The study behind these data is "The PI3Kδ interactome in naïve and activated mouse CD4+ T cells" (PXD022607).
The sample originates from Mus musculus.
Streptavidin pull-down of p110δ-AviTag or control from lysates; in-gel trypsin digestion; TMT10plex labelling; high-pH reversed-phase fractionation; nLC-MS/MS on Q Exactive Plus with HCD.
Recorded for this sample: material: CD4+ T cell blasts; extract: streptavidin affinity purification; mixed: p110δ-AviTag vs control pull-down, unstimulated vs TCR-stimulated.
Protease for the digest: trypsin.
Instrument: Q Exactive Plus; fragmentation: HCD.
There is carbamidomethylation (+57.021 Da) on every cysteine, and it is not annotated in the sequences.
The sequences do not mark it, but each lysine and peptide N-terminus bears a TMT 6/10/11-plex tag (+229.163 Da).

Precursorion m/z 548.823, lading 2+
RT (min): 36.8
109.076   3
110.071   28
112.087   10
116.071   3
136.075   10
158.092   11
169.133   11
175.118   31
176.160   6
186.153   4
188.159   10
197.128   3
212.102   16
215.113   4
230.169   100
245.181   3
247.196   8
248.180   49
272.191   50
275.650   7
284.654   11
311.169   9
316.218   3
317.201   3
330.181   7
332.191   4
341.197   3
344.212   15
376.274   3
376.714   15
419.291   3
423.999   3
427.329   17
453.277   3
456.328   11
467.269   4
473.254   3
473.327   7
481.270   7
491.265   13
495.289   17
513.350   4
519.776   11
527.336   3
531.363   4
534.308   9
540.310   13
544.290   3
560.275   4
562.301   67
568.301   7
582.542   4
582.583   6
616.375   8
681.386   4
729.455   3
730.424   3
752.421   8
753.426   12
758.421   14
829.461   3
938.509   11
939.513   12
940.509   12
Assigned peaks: 230.169 is whole tag, 175.118 is y1, 110.071 is imm H, 376.714 is b5(2+), 344.212 is b1, 540.310 is prec-NH3(2+), 753.426 is y7, 158.092 is y1-NH3, 112.087 is imm R-NH3, 616.375 is y6, 752.421 is b5, 568.301 is b3, 481.270 is b2, 215.113 is y2-NH3, 681.386 is b4, 332.191 is b4-H2O(2+), 316.218 is a1, 453.277 is a2, 341.197 is b4(2+)
Assignment: NHSLALGR [near certain]
Mods: only the fixed ones
Elemental formula: C44[13C]4H82N15[15N]O13
Protein match: DNA repair protein RAD50 (Rad50, P70388)
Position in protein: 1070-1077